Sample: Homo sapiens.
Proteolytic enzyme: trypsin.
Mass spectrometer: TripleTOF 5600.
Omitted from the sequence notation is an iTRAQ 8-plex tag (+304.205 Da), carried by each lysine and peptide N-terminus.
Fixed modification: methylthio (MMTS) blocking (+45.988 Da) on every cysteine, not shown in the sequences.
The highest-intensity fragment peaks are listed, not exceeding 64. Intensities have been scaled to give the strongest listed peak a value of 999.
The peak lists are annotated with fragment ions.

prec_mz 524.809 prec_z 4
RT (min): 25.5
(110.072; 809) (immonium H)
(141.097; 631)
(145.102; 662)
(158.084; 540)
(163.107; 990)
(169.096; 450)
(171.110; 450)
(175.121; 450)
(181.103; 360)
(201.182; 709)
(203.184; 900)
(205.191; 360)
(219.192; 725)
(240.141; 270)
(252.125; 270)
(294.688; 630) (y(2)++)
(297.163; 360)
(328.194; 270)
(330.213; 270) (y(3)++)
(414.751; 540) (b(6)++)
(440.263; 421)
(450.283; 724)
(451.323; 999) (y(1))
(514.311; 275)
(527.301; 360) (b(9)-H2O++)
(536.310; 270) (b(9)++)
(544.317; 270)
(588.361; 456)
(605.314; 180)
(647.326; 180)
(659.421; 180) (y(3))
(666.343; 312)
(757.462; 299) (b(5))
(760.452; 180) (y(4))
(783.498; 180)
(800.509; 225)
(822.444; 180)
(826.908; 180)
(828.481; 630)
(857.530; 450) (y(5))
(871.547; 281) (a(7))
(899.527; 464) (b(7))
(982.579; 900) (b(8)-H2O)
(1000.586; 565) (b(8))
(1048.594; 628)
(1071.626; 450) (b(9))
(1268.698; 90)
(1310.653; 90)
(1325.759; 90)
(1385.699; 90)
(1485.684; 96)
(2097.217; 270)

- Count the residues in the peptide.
  Residues: 16.

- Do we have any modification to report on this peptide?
  No.

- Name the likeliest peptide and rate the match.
  RGAPAAATAPAPTAHK (99%)

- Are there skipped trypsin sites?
  1 missed, following R1.